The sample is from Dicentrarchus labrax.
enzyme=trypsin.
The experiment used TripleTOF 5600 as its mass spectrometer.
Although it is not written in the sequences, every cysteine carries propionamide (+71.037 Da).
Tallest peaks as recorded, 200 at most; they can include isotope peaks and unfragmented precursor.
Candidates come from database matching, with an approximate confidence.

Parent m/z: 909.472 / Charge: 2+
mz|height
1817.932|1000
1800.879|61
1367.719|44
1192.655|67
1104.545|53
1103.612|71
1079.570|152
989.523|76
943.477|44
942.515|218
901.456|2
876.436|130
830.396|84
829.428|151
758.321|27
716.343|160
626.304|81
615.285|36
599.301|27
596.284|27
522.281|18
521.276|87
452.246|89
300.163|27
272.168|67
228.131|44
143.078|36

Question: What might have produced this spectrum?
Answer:
1. [Gln->pyro-Glu]-QLLNCLHIITYYNR (very high)

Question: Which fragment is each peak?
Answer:
| m/z | ion |
|---|---|
| 615.285 | y4 |
| 716.343 | y5 |
| 829.428 | y6 |
| 942.515 | y7 |
| 1079.570 | y8 |
| 1192.655 | y9 |
| 452.246 | b4 |
| 626.304 | b5 |
| 876.436 | b7 |
| 989.523 | b8 |

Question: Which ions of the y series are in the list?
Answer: y4, y5, y6, y7, y8 and y9.

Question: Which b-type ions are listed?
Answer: b4, b5, b7 and b8.

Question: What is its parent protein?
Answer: Alpha-1,4 glucan phosphorylase (A0A8C4DX29), residues 577 to 590; it is shared, with other genes numbering 7.